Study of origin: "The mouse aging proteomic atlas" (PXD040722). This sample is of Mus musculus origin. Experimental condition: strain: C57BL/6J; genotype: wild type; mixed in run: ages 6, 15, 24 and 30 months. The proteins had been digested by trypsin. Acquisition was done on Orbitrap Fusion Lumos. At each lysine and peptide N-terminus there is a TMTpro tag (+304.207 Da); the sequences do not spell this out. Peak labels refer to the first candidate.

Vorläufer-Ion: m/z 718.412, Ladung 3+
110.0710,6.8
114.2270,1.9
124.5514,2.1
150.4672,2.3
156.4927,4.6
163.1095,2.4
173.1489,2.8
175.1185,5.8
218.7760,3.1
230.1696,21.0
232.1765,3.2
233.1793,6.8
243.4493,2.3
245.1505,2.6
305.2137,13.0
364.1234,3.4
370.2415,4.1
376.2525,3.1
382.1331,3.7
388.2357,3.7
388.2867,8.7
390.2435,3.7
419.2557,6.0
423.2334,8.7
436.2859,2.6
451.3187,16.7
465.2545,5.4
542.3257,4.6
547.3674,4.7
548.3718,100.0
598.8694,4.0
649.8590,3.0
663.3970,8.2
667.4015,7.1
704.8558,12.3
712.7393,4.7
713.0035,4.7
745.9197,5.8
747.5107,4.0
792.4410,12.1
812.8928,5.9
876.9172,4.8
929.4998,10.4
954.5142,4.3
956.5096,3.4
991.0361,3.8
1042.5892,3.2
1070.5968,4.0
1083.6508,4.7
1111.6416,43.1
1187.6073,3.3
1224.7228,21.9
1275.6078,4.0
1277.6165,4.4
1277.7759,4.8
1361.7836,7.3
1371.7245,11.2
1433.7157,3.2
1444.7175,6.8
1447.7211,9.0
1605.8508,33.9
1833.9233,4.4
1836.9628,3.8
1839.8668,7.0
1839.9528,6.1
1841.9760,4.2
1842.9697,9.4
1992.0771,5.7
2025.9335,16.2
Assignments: 110.0710 [Imm-H], 305.2137 [cleaved tag], 364.1234 [int(HED-H2O)], 382.1331 [int(HED)], 419.2557 [b1+], 451.3187 [y1+], 465.2545 [y5++], 548.3718 [y2+], 663.3970 [y3+], 712.7393 [prec-NH3+++], 745.9197 [b7++], 792.4410 [y4+], 929.4998 [y5+], 1042.5892 [y6+], 1083.6508 [a4+], 1111.6416 [b4+], 1224.7228 [b5+], 1361.7836 [b6+], 1605.8508 [b8+]
First choice: NKMEIHEDPK (0.99)
Modified residues: only the fixed ones | Formula: C76[13C]21H160N18[15N]6O27S | Theoretical neutral mass: 2152.2132 Da | Backbone bonds with an ion: 7 of 9 | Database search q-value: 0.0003 | Protein: Myosin-binding protein C, fast-type (Mybpc2, Q5XKE0) | Organism: Mus musculus | Observed mass: 2152.214 Da | Residues the ladder does not order: K2-E4